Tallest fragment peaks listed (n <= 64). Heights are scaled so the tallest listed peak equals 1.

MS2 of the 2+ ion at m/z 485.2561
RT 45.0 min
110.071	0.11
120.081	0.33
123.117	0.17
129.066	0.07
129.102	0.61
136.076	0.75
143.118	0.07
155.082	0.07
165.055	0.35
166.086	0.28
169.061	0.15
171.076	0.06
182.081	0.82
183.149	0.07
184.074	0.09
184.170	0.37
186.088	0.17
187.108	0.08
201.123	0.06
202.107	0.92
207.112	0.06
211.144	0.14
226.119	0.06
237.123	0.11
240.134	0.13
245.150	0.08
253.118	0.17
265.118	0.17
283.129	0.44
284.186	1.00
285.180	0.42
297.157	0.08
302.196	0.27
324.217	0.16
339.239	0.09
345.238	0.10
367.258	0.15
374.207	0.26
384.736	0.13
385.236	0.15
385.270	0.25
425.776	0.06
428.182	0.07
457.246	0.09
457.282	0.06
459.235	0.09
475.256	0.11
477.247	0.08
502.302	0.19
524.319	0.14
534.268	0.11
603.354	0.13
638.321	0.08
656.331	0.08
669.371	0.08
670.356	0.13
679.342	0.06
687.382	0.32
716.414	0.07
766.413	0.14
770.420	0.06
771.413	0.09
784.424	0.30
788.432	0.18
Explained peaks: y1 +Y 182.081; y2 +T 283.129; y5 +PLY 656.331; y6 +K 784.424; b2 +GQ 186.088; b5 +KPL 524.319; b6 +Y 687.382; b7 +T 788.432; y2-H2O 265.118; y3-H2O 428.182; y5-H2O 638.321; y6-H2O 766.413; b2-NH3 169.061; b3-NH3 297.157; b6-H2O 669.371; b6-NH3 670.356; b7-H2O 770.420; KPL internal 339.239; PLY internal 374.207; PLYT internal 475.256; KPLY internal 502.302; imm Y 136.076
Ranked matches: {"GQKPLYTY": 0.99}
Modified residues: none | Elemental formula: C46H68N10O13 | Calculated monoisotopic mass: 968.4967 Da | Matched intensity: 38% | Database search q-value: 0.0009 | Organism: Homo sapiens | Observed mass: 968.498 Da | Order taken from the database: G1-Q2, P4-L5

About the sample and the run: organism=Homo sapiens. HLA-I immunoprecipitation from isolated hepatocytes; peptides eluted with 0.15% TFA, 10 kDa filtered, C18/HLB desalted; nanoLC (50 cm C18, 2 h gradient) on Orbitrap Fusion Lumos, positive mode, DDA with HCD fragmentation. Experimental condition: extract: HLA-I bound peptides (immunoprecipitation). Undigested sample; no protease applied. Which instrument and fragmentation? Orbitrap Fusion Lumos and HCD.